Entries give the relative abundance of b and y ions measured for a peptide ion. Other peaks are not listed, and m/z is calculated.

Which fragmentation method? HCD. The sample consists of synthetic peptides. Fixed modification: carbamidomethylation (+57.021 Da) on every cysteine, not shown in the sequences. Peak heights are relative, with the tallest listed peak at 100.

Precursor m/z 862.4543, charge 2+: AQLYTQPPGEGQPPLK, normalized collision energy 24
200.103 11 b2
313.187 16 b3
454.302 13 y4
476.250 7 b4
510.280 6 y10++
577.298 7 b5
639.382 3 y6
705.357 16 b6
706.364 5 y13++
762.906 2 y14++
802.409 1 b7
825.446 2 y8
922.499 7 y9
1019.552 100 y10
1147.611 5 y11
1248.658 10 y12
1270.606 3 b12
1411.722 4 y13
1524.806 1 y14

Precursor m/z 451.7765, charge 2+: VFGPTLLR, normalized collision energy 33
175.119 14 y1
247.144 8 b2
288.203 4 y2
300.197 11 y5++
304.166 3 b3
328.708 2 y6++
401.287 5 y3
502.335 9 y4
599.388 15 y5
656.409 100 y6
803.477 26 y7

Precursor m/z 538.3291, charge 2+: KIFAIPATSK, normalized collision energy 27
147.113 5 y1
234.145 7 y2
242.186 22 b2
335.193 5 y3
389.255 6 b3
417.740 1 y8++
460.292 4 b4
503.282 66 y5
573.376 15 b5
616.366 13 y6
687.404 21 y7
741.466 1 b7
834.472 100 y8
842.513 2 b8
929.545 2 b9
947.556 33 y9

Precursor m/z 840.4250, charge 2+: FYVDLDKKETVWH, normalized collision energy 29
156.077 100 y1
311.139 49 b2
342.156 41 y2
410.207 6 b3
441.224 4 y3
525.234 12 b4
542.272 8 y4
578.311 6 y9++
635.825 12 y10++
638.318 2 b5
671.315 6 y5
685.359 25 y11++
753.345 6 b6
762.890 4 b12++
766.891 14 y12++
799.410 12 y6
881.440 2 b7
927.505 12 y7
1009.535 4 b8
1042.532 14 y8
1138.578 4 b9
1155.616 8 y9
1239.626 4 b10
1270.643 14 y10
1338.694 16 b11
1369.711 10 y11
1524.773 22 b12

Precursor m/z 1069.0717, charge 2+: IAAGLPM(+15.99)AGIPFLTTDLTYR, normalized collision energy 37
175.119 9 y1
185.128 10 b2
256.166 3 b3
313.187 27 b4
338.182 3 y2
426.271 2 b5
439.230 4 y3
552.314 35 y4
613.824 1 y10++
667.341 5 y5
670.359 1 b7
768.389 4 y6
798.418 1 b9
869.436 8 y7
982.520 6 y8
1129.589 4 y9
1226.642 100 y10
1339.726 4 y11
1396.747 12 y12
1467.784 10 y13
1711.872 3 y15

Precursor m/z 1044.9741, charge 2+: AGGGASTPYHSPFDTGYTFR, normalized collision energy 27
175.119 12 y1
243.109 12 b4
314.146 13 b5
502.226 13 b7
643.320 10 y5
664.307 8 y11++
744.367 78 y6
794.365 68 y13++
844.889 20 y14++
888.405 21 y15++
899.401 44 b10
923.923 10 y16++
980.945 12 y18++
986.433 52 b11
1103.516 100 y9
1190.548 79 y10
1327.607 42 y11
1345.581 30 b14
1587.723 81 y13